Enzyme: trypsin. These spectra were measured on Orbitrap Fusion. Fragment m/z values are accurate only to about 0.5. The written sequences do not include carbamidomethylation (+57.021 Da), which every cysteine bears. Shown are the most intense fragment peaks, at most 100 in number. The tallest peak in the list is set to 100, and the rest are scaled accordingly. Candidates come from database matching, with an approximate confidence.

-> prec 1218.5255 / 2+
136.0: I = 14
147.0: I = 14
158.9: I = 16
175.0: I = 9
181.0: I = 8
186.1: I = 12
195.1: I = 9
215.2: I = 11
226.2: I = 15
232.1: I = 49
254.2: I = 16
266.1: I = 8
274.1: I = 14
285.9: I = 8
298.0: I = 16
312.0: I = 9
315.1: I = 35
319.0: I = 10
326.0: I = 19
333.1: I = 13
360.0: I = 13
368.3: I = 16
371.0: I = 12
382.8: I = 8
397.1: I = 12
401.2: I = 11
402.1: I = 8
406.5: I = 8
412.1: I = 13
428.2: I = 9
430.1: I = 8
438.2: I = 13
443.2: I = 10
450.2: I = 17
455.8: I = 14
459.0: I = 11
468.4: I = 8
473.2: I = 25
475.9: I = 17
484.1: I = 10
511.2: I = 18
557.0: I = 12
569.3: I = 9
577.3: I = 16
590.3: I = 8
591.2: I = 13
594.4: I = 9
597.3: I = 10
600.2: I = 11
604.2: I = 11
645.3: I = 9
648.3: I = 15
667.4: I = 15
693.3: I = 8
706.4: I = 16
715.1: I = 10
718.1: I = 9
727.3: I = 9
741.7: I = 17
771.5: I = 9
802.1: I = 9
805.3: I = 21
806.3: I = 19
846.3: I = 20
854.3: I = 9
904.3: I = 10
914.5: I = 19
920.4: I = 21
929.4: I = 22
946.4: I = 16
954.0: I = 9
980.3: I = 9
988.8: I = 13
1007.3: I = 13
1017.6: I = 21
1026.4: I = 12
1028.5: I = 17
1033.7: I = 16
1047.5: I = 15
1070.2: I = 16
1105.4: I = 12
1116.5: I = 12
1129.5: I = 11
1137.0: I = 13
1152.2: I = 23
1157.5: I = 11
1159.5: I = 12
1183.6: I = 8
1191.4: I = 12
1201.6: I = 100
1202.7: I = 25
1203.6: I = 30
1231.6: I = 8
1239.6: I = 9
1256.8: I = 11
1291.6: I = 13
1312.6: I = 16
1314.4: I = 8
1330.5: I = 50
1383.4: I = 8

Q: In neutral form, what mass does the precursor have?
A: (m/z − 1.00728) × 2 = 2435.036 Da.

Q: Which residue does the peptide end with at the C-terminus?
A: Arginine (R)

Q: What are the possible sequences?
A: SSSAMASANLADEPSPDVETEDGR
Confidence: 99%

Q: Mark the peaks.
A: 147.0 is a_2+, 175.0 is b_2+ or y_1+, 232.1 is y_2+, 315.1 is b_4-H2O+, 333.1 is b_4+, 577.3 is y_5+, 604.2 is b_7-H2O+, 693.3 is b_8+, 706.4 is y_6+, 805.3 is y_7+, 920.4 is y_8+ or b_10+, 1201.6 is y_11+, 1202.7 is y_11+ 13C, 1330.5 is y_12+

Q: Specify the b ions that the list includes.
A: b4 and b8.